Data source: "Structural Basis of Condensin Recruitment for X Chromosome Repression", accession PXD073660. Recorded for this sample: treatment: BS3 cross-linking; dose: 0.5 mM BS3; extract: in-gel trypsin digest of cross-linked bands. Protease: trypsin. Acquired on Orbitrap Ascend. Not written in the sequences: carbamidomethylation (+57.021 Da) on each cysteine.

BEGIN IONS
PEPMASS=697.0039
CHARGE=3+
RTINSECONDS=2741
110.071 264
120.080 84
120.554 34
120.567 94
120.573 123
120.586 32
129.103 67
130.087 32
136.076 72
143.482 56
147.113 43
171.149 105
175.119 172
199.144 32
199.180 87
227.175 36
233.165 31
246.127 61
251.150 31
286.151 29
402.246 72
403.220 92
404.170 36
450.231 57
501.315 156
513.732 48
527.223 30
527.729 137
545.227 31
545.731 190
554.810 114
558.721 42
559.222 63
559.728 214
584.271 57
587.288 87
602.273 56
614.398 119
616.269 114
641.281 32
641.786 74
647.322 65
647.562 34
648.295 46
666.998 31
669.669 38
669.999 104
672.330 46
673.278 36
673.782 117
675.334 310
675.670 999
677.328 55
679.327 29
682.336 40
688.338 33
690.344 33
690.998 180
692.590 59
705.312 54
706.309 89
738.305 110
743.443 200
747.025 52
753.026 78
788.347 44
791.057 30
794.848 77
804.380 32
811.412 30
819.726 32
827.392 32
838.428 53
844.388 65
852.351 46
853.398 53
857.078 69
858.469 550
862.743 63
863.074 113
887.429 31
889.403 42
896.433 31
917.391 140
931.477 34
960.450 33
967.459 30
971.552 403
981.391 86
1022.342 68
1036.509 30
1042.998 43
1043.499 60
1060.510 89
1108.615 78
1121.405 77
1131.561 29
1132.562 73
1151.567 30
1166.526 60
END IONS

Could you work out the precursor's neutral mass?
2087.990 Da [(m/z − 1.00728) × 3].

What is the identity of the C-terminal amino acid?
R, arginine.

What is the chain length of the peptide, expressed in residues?
Number of residues: 17.

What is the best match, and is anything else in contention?
RCSPFGM[Oxidation]EHLDEIVVQR, high

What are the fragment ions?
immonium H at 110.071, immonium F at 120.080, y1 at 175.119, y2-NH3 at 286.151, y3 at 402.246, b3 at 404.170, y4 at 501.315, y9^2+ at 554.810, b9^2+ at 559.728, y5 at 614.398, b10^2+ at 616.269, b5 at 648.295, b11^2+ at 673.782, parent-CH4SO^3+ at 675.670, parent-H2O^3+ at 690.998, b6 at 705.312, b12^2+ at 738.305, y6 at 743.443, b7-CH4SO at 788.347, b13^2+ at 794.848, b14^2+ at 844.388, b7 at 852.351, y7 at 858.469, b8-CH4SO at 917.391, y8 at 971.552, b8 at 981.391, y9 at 1108.615

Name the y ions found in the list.
y1, y3, y4, y5, y6, y7, y8 and y9.

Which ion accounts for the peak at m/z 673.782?
m/z 673.782, ion b11^2+, the first 11 residues (RCSPFGMEHLD), charge 2+.